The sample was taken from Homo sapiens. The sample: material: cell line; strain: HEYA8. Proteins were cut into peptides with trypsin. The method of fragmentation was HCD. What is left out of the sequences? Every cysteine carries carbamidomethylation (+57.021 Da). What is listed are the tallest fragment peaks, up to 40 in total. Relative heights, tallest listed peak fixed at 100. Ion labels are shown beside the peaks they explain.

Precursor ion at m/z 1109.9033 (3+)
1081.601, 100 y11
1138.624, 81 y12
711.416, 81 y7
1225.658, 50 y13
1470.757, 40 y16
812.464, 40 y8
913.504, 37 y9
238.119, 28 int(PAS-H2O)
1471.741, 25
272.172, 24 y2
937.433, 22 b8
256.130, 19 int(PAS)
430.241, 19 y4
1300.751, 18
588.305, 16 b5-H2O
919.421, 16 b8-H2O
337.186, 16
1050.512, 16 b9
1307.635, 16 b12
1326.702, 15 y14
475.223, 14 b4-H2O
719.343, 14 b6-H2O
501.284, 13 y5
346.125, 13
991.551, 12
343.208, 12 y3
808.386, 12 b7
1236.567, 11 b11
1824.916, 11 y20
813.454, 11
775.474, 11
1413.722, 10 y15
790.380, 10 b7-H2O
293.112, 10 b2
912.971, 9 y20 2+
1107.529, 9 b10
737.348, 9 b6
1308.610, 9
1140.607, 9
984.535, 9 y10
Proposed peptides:
1. EYLSLMAELGEAPVPASVGSTSGPATTPLASAPR | 99%
Calculated monoisotopic mass: 3326.6704 Da
Precursor mass error: +5.3 ppm
Backbone bonds with an ion: 23 of 33
Source protein: Splicing factor 1 (SF1, Q15637)
Position in protein: 312-345
Species: Homo sapiens
Measured neutral mass: 3326.688 Da
Order taken from the database: E1-Y2, L3-M6, P13-V14, P15-V18, P28-L29, P33-R34